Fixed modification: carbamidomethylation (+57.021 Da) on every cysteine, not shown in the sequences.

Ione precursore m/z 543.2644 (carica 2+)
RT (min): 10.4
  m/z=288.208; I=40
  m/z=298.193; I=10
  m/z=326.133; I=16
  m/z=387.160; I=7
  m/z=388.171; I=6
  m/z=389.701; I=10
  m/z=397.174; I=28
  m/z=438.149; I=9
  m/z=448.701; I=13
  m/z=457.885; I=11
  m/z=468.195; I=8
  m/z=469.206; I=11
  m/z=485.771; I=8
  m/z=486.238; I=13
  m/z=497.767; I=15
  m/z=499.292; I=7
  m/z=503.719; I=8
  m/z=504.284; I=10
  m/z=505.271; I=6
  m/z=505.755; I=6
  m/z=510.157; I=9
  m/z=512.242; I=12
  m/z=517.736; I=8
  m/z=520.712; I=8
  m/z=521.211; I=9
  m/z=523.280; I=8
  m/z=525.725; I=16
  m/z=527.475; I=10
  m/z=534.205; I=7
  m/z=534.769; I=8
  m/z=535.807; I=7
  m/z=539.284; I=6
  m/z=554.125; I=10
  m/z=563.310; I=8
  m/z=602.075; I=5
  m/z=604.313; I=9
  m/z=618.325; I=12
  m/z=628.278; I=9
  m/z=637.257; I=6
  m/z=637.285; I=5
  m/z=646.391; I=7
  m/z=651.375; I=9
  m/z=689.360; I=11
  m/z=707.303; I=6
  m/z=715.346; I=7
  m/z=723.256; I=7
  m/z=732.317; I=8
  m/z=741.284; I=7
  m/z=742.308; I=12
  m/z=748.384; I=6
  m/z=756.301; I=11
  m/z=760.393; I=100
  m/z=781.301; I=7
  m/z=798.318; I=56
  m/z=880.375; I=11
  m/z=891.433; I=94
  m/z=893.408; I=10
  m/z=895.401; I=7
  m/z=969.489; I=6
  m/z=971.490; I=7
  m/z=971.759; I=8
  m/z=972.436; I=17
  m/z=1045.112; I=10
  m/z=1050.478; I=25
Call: GHMAANTDIR
How sure: confident
Modified residues: none | Elemental formula: C43H72N16O15S | Theoretical neutral mass: 1084.5084 Da | Precursor mass error: +5.4 ppm | Explained intensity: 43% | Bonds covered: 6 of 9 | Source protein: Acetyl-coenzyme A synthetase (CHLRE_07g353450v5, A8JFR9) | Species: Chlamydomonas reinhardtii | Precursor neutral mass: 1084.514 Da | Order not shown by the fragments: G1-H2, T7-D8, I9-R10
Assignments: 760.393 = y7, 891.433 = y8, 798.318 = b8, 288.208 = y2, 326.133 = b3, 618.325 = y5, 689.360 = y6, 504.284 = y4, 893.408 = b9-18, 468.195 = b5, 781.301 = b8-17, 505.755 = y9-18(2+)

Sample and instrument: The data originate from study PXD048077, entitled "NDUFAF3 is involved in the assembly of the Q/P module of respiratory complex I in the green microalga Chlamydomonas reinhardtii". Material from Chlamydomonas reinhardtii was analysed. Purified mitochondria lysed in DDM/Triton buffer; FLAG or Protein G (anti-TYKY) immunoprecipitation; eluates reduced, alkylated, trypsin digested; nanoElute 2 on Aurora C18 column, 70 min gradient, TIMS-TOF Pro 2, DDA. Sample details: material: purified mitochondria; extract: immunoprecipitation eluate. Digested with trypsin. The measurements were made on Q Exactive.